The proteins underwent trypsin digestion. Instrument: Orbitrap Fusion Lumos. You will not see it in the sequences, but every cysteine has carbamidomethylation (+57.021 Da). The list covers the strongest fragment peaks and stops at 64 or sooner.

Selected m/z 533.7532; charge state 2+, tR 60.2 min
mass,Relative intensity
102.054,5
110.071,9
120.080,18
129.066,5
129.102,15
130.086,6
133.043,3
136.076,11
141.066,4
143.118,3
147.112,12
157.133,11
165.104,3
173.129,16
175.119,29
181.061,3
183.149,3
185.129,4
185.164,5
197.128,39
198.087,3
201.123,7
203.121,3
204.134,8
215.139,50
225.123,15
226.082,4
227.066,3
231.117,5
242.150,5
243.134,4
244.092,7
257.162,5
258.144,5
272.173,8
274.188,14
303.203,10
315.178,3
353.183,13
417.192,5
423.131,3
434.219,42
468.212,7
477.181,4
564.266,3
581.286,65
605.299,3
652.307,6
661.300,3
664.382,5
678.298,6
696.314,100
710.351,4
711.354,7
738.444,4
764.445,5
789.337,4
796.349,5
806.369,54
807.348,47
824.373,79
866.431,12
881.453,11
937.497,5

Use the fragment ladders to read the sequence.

The uncharged mass of the precursor at m/z 533.7532 (2+) is 1065.492 Da.

y ions, from the C-terminus, starting at water plus a proton (19.018):
y1 175.119: +156.101 = R
y2 274.188: +99.069 = V
y3 434.219: +160.031 = C(+57.02)
y4 581.286: +147.067 = F
y5 696.314: +115.028 = D
y6 824.373: +128.059 = Q
Beyond the last y ion, up to the whole peptide (MH+): 242.13 = a gap consistent with E + L/I, or K + N

Putting the steps together: [gap 242.13]QDFCVR. This is not a full sequence.

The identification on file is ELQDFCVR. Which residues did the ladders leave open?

242.13: EL, 242.127 by calculation
Peptide mass: 1065.491 Da (calculated).

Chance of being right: 99%
Matched peaks: y(1) at 175.119 | y(2) at 274.188 | y(3) at 434.219 | y(4) at 581.286 | y(5) at 696.314 | y(6) at 824.373 | b(2) at 243.134 | y(2)-NH3 at 257.162 | y(3)-NH3 at 417.192 | y(4)-NH3 at 564.266 | y(5)-H2O at 678.298 | y(6)-H2O at 806.369 | y(6)-NH3 at 807.348 | b(2)-H2O at 225.123 | b(3)-H2O at 353.183 | b(4)-H2O at 468.212 | a(1) at 102.054 | a(2) at 215.139 | internal LQ at 242.150 | internal QD at 244.092 | internal DFC at 423.131 | F immonium at 120.080 | C(cam) immonium at 133.043